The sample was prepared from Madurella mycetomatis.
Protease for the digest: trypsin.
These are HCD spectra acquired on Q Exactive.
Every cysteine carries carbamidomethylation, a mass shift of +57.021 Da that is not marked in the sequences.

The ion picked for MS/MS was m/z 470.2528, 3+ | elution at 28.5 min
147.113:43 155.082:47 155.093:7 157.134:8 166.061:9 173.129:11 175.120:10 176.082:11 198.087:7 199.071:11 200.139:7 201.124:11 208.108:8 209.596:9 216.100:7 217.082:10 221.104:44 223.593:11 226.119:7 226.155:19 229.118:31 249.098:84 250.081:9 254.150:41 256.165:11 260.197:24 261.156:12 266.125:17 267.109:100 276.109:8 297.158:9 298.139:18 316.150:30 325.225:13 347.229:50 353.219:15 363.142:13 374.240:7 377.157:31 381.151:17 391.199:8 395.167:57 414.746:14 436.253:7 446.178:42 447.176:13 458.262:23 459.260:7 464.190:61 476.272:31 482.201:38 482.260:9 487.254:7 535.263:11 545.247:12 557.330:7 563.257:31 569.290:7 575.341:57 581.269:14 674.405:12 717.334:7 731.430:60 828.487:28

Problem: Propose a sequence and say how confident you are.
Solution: EHQSVPGVVESLK
Assignment confidence: secure, 99%

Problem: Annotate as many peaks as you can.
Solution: 147.113: y1 +K, 260.197: y2 +L, 347.229: y3 +S, 476.272: y4 +E, 575.341: y5 +V, 674.405: y6 +V, 731.430: y7 +G, 828.487: y8 +P, 414.746: y8²⁺, 267.109: b2 +EH, 395.167: b3 +Q, 198.087: b3²⁺, 482.201: b4 +S, 581.269: b5 +V, 458.262: y4-H2O, 557.330: y5-H2O, 249.098: b2-H2O, 377.157: b3-H2O, 464.190: b4-H2O, 563.257: b5-H2O, 717.334: b7-H2O, 155.082: internal PG, 173.129: internal SL-CO, 199.071: internal ES-H2O, 201.124: internal SL, 216.100: internal QS, 217.082: internal ES, 229.118: internal VE, 254.150: internal VPG, 256.165: internal GVV, 266.125: internal HQ, 298.139: internal VES-H2O, 316.150: internal VES, 353.219: internal VPGV, 482.260: internal PGVVE, 569.290: internal PGVVES